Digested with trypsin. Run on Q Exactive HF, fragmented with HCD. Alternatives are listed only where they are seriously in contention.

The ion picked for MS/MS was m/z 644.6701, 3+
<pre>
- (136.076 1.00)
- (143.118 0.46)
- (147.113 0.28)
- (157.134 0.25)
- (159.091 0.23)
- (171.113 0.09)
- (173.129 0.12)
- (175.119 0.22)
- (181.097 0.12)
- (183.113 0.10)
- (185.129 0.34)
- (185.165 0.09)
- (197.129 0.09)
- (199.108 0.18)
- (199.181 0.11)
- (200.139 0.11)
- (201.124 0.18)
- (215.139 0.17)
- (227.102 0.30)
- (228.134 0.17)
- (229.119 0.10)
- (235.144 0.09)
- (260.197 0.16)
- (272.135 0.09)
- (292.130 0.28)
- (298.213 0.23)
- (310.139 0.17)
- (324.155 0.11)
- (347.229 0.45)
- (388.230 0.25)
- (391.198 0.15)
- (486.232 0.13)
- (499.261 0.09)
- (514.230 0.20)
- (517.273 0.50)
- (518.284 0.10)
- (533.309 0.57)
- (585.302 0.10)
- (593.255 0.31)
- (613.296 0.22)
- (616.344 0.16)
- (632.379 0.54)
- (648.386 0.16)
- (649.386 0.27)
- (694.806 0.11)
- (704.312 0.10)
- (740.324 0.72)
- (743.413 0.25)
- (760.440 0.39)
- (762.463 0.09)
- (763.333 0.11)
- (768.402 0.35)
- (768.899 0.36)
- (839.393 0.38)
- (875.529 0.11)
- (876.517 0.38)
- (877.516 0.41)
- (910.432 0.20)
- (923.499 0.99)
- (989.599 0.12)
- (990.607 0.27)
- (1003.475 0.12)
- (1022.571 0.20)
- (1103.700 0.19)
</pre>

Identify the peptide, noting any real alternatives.
GLPEPPDGFVYQVWSLK
Est. probability: 99%

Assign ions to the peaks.
136.076 → immonium Y
143.118 → a2
147.113 → y1
159.091 → immonium W
171.113 → b2
260.197 → y2
310.139 → int(PPD)
324.155 → int(PEP)
347.229 → y3
391.198 → int(VYQ)
514.230 → int(PPDGF)
533.309 → y4
593.255 → int(PEPPDG)
613.296 → int(PPDGFV)
632.379 → y5
743.413 → y6-17
760.440 → y6
768.402 → y13^2
768.899 → y13^2 iso1
910.432 → b9
923.499 → y7
1022.571 → y8

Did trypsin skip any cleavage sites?
Missed cleavages: none.